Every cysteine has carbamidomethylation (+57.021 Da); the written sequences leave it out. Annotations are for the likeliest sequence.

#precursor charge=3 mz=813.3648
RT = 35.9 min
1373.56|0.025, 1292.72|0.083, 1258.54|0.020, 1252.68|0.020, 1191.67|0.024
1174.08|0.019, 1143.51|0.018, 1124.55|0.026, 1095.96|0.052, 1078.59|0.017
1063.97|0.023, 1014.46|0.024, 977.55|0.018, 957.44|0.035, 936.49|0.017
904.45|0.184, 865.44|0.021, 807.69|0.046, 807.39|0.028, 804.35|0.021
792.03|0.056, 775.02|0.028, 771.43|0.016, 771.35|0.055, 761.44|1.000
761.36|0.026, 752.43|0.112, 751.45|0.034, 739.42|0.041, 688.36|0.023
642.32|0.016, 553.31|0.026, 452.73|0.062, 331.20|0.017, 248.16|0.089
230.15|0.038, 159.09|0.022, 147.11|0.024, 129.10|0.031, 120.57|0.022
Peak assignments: y(1) 147.11, y(2) 248.16, y(7) 865.44, y(8) 936.49, y(20)^3 775.02, b(6) 642.32, b(8) 957.44, b(9) 1014.46, b(10) 1143.51, b(11) 1258.54, b(12) 1373.56, b(19)^2 1095.96, y(1)-H2O 129.10, y(2)-H2O 230.15, y(6)-CH4SO 688.36, parent-CH4SO^3 792.03, parent-NH3^3 807.69, W immonium 159.09
First choice: N[Deamidated]GIRAEEWGEDDEAIM[Oxidation]KNDTK
Certainty: fairly confident, 95%
Also possible: none
Modified residues: deamidation on N1 and oxidation on M16 | Molecular formula: C100H156N28O41S | Calculated mass: 2437.0703 Da | Precursor mass error: +0.9 ppm | Backbone bonds with an ion: 11 of 20 | Taxon: Caenorhabditis elegans

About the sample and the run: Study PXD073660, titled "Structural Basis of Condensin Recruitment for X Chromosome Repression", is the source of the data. Sample: Caenorhabditis elegans. Recorded for this sample: treatment: BS3 cross-linking; dose: 0.5 mM BS3; extract: in-gel trypsin digest of cross-linked bands. Enzyme used for proteolysis: trypsin. The spectra were recorded on Orbitrap Ascend.